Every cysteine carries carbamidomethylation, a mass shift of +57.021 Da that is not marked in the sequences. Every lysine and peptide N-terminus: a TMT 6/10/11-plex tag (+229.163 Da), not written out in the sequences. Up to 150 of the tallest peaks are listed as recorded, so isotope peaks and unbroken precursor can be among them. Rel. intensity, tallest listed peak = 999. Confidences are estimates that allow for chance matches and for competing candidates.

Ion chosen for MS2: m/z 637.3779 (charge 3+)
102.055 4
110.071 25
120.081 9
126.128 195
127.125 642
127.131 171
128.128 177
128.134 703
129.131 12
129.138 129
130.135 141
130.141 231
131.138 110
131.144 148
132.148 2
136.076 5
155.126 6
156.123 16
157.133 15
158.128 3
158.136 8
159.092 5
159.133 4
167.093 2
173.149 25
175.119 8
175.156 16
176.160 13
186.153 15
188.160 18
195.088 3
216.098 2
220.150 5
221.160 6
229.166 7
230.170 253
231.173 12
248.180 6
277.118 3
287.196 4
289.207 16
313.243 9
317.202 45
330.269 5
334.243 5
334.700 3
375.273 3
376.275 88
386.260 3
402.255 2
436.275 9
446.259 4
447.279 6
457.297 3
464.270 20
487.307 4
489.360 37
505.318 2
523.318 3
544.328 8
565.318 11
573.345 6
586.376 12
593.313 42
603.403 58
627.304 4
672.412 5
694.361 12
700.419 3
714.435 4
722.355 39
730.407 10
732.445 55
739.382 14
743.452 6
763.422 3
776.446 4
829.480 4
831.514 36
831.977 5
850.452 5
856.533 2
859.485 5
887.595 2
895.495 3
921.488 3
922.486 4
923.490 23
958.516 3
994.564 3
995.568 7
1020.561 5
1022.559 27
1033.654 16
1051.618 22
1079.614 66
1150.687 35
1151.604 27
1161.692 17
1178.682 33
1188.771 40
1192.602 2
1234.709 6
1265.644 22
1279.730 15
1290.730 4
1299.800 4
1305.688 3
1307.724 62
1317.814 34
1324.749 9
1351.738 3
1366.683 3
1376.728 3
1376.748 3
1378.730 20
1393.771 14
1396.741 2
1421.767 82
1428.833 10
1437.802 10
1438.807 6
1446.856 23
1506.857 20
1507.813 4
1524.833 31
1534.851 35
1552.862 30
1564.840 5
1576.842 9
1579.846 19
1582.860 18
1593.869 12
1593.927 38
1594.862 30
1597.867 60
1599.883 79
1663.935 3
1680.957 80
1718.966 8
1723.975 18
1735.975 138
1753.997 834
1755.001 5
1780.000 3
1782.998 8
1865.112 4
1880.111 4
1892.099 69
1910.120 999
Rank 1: SFEEKVENLK
Certainty: 99%
Calculated mass: 1909.1129 Da; Mass error: -0.5 ppm; Cleavages seen: 9 of 9; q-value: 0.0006; Residues whose order the peaks leave open: none
Marked peaks:
376.275  y1+
489.360  y2+
603.403  y3+
732.445  y4+
831.514  y5+
1188.771  y6+
1317.814  y7+
1446.856  y8+
1593.927  y9+
317.202  b1+
464.270  b2+
593.313  b3+
722.355  b4+
1079.614  b5+
1178.682  b6+
1307.724  b7+
1421.767  b8+
1534.851  b9+
586.376  y3-NH3+
714.435  y4-H2O+
1299.800  y7-H2O+
1428.833  y8-H2O+
446.259  b2-H2O+
289.207  a1+
436.275  a2+
565.318  a3+
694.361  a4+
1051.618  a5+
1150.687  a6+
1279.730  a7+
1393.771  a8+
1506.857  a9+
1910.120  parent+
700.419  internal KVEN
763.422  internal FEEK
102.055  Imm-E
120.081  Imm-F
230.170  intact tag
126.128  tag reporter
127.125  tag reporter
127.131  tag reporter
128.128  tag reporter
128.134  tag reporter
129.131  tag reporter
129.138  tag reporter
130.135  tag reporter
130.141  tag reporter
131.138  tag reporter
131.144  tag reporter
132.148  tag reporter isotope
231.173  intact tag isotope

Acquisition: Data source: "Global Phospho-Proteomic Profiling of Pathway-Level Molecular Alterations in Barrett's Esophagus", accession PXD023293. Source organism: Homo sapiens. Conditions of this sample: material: esophageal biopsy; multiplexed: Barrett's esophagus, paired adjacent normal and non-Barrett's control biopsies. The protease used was trypsin. Instrument | Q Exactive HF-X. Fragment peaks have been charge-reduced to 1+ wherever their charge could be determined.